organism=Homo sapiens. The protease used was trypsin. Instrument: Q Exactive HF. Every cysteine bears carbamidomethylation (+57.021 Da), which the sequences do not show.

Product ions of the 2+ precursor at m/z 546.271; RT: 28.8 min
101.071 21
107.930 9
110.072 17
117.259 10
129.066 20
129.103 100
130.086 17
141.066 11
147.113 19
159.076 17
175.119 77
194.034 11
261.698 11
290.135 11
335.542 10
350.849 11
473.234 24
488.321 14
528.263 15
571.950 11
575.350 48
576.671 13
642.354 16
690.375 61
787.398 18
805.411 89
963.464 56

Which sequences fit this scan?
1) GAGTDDSTLVR (0.99)

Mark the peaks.
y1 at 175.119; y4 at 488.321; y5 at 575.350; y6 at 690.375; y7 at 805.411; y9 at 963.464; b2 at 129.066; y7-H2O at 787.398; y9-H2O 2+ at 473.234; a2 at 101.071; int. GT-H2O at 141.066; int. GT at 159.076

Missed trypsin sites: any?
No.

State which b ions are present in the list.
b2.